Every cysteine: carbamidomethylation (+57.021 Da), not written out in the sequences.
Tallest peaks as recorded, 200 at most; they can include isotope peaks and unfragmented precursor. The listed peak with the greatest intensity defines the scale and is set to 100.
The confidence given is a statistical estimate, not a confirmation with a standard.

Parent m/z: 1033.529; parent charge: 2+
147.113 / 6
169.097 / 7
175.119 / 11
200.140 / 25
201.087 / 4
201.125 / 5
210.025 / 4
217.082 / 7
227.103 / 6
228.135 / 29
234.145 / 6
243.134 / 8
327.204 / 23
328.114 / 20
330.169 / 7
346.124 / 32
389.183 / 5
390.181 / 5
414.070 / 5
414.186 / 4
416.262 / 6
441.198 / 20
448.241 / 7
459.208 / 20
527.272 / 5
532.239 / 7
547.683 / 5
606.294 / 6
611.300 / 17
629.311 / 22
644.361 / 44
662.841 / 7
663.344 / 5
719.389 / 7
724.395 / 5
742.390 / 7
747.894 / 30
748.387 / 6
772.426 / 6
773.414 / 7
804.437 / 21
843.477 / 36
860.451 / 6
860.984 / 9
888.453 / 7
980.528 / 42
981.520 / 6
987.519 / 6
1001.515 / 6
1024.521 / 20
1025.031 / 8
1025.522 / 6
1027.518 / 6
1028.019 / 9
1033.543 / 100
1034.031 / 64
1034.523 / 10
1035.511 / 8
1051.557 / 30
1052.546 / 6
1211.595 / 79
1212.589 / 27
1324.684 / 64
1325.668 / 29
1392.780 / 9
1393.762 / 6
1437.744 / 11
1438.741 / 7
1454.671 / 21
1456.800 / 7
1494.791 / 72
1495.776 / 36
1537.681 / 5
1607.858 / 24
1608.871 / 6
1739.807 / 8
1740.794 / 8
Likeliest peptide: ESELLGLLCAHANEILQR [good, 90%]
Modified residues: only the fixed ones; Chemical formula: C88H148N26O29S; Matched intensity: 62%; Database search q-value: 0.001; Order not shown by the fragments: E1-S2, N13-I15, L16-Q17
Matched peaks: 175.119: y1, 416.262: y3, 772.426: y6, 843.477: y7, 980.528: y8, 1051.557: y9, 1211.595: y10, 606.294: y10²⁺, 1324.684: y11, 662.841: y11²⁺, 1437.744: y12, 719.389: y12²⁺, 1494.791: y13, 747.894: y13²⁺, 1607.858: y14, 804.437: y14²⁺, 860.984: y15²⁺, 217.082: b2, 346.124: b3, 459.208: b4, 629.311: b6, 742.390: b7, 328.114: b3-H2O, 441.198: b4-H2O, 611.300: b6-H2O, 724.395: b7-H2O, 1024.521: precursor-H2O²⁺, 1033.543: precursor²⁺, 243.134: int(EL), 330.169: int(SEL), 663.344: y11²⁺ M+1, 1025.031: precursor-H2O²⁺ M+1, 1212.589: y10 M+1, 1438.741: y12 M+1, 1608.871: y14 M+1

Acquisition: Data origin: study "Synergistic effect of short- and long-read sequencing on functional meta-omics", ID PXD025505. Sample details: organism: human gut metagenome; material: feces; clinical group: healthy; extract: protein fraction from sequential DNA/RNA/protein extraction, in-gel tryptic digest. Proteins were cut into peptides with trypsin. The spectra were recorded on Q Exactive HF.